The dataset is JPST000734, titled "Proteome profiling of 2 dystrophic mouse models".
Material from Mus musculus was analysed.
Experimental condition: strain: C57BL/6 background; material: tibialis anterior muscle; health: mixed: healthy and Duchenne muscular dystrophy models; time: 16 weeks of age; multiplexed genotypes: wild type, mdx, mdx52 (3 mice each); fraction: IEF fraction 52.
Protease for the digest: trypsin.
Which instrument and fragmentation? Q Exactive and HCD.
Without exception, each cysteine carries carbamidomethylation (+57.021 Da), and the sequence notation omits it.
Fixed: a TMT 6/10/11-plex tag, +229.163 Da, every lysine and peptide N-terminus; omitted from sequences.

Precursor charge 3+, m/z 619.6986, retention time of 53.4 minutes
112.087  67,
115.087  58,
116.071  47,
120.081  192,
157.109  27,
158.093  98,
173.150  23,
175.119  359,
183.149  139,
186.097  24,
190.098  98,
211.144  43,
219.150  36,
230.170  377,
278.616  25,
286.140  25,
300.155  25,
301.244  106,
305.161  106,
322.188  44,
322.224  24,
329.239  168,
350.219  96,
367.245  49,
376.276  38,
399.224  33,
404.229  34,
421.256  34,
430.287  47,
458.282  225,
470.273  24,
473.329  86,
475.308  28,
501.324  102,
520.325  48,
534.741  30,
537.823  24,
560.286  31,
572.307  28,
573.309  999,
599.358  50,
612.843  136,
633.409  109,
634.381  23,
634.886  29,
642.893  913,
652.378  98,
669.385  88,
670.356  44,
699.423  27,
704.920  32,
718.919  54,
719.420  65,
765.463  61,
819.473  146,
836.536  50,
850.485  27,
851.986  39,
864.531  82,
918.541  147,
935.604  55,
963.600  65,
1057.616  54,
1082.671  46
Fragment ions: b3+ (573.309) | y11++ (642.893) | cleaved tag (230.170) | y1+ (175.119) | b2+ (458.282) | immonium F (120.081) | b1+ (329.239) | y8+ (918.541) | y7+ (819.473) | internal-PI-CO (183.149) | b9++ (612.843) | y5+ (633.409) | a1+ (301.244) | y2-NH3+ (305.161) | internal-PIRVGE (652.378) | y1-NH3+ (158.093) | b10++ (669.385) | immonium R-NH3 (112.087) | b11++ M+1 (719.420) | b11++ (718.919) | y9-NH3+ (1057.616) | internal-PIR (367.245) | y4+ (520.325) | a2+ (430.287) | y2+ (322.188) | b4+ (670.356) | internal-PI (211.144) | y3+ (421.256) | y3-NH3+ (404.229) | internal-VGEI (399.224) | y11-NH3++ M+1 (634.886) | y1-H2O+ (157.109) | internal-VGE (286.140) | internal-GEI (300.155) | y9++ (537.823) | b6++ (470.273) | y11-NH3++ (634.381)
Proposed sequence: VEDPIRVGEIVVFR
P(correct): 99%
Next best: -
Modifications: only the fixed ones
Precursor error: +0.9 ppm
Share of listed intensity explained: 80%
Backbone bonds with an ion: 12 of 13
Source protein: Signal peptidase complex catalytic subunit SEC11A (Sec11a, Q9R0P6)
Position in protein: 73-86
Organism: Mus musculus
Neutral mass: 1856.074 Da